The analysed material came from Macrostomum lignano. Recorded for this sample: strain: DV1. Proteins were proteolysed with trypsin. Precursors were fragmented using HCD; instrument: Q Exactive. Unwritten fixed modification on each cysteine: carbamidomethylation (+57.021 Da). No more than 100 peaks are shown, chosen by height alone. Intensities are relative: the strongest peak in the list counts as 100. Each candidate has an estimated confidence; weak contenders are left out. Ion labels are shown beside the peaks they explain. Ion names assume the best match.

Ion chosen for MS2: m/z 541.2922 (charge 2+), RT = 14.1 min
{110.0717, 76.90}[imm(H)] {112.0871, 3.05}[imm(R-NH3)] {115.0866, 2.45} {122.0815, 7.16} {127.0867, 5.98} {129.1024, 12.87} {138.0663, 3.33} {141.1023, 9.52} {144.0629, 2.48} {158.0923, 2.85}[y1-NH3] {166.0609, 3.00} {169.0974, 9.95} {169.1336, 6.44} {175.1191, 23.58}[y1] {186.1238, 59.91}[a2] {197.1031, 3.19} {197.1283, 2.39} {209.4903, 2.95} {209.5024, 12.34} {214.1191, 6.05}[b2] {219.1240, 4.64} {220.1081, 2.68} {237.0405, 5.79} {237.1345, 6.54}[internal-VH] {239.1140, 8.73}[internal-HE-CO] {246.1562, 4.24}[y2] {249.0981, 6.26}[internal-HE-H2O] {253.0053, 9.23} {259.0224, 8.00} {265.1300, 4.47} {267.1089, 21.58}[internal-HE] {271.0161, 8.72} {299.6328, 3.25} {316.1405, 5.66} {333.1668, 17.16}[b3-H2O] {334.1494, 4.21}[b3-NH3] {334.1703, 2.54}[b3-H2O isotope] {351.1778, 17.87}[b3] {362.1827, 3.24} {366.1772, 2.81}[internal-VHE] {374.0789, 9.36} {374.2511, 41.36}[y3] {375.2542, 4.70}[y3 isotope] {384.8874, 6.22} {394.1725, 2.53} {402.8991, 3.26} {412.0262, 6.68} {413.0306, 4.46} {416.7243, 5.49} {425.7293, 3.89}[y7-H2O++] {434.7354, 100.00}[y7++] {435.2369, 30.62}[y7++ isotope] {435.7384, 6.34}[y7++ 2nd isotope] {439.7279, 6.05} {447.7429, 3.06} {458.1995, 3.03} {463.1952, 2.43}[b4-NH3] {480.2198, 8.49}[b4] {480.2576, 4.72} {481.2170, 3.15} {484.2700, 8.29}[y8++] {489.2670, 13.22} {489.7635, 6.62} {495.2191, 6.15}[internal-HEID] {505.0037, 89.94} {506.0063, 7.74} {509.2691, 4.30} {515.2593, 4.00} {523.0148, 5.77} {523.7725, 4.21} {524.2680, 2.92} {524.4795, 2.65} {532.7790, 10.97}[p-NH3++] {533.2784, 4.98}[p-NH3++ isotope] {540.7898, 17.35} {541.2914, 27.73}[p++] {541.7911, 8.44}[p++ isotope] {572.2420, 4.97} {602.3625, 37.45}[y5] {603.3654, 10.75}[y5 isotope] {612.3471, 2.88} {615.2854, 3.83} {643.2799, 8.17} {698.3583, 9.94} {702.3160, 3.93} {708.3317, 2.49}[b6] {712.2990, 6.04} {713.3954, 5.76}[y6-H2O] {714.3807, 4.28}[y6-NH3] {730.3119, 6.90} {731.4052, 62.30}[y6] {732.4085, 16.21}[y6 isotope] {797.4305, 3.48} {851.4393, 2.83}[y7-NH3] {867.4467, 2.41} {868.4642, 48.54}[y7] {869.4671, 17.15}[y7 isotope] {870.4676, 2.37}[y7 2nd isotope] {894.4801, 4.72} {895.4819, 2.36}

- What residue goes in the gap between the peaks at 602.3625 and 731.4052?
  The step is 129.0427; glutamate (E) has residue mass 129.0426 and matches it.

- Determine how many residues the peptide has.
  Length: 9 residues.

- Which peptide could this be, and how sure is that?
  NVHEIDKAR (secure)